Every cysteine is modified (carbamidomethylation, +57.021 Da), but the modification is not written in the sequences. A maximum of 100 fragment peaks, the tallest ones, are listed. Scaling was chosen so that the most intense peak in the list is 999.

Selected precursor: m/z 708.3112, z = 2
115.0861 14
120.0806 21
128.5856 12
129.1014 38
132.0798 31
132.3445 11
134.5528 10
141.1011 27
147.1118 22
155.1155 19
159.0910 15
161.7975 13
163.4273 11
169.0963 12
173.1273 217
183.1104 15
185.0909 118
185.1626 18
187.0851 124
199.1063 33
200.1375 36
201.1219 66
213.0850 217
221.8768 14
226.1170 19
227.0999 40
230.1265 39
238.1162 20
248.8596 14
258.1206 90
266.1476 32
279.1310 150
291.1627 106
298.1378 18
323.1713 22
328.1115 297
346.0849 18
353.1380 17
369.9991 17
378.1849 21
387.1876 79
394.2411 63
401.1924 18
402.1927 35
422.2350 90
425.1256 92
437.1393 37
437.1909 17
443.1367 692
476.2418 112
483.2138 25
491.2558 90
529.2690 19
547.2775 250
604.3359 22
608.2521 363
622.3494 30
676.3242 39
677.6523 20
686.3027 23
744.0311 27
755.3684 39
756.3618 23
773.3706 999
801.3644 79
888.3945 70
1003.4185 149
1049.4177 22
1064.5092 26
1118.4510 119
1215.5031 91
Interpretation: SLPDDDPEAGQGSK
ID confidence: very strong
Modifications: none; Chemical formula: C57H90N16O26; Mass error: -9.4 ppm; Intensity explained: 74%; Protein: Aryl hydrocarbon receptor nuclear translocator (ARNT, P27540); Position in protein: 321-334; Species: Homo sapiens; Neutral mass: 1414.608 Da; Stretches of unproven order: S1-L2, G10-Q11, G12-S13
Assignments: 147.11 = y1; 291.16 = y3; 476.24 = y5; 547.28 = y6; 676.32 = y7; 773.37 = y8; 387.19 = y8^2; 888.39 = y9; 1003.42 = y10; 1118.45 = y11; 1215.50 = y12; 608.25 = y12^2; 201.12 = b2; 129.10 = y1-H2O; 402.19 = y4-NH3; 529.27 = y6-H2O; 755.37 = y8-H2O; 378.18 = y8-H2O^2; 183.11 = b2-H2O; 173.13 = a2; 185.09 = internal PD-CO; 199.11 = internal PE-CO; 213.09 = internal PD; 227.10 = internal PE; 298.14 = internal PEA; 328.11 = internal PDD; 346.08 = internal DDD; 443.14 = internal PDDD; 483.21 = internal PEAGQ

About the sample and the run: Organism(s): Homo sapiens. Precursors were fragmented using HCD.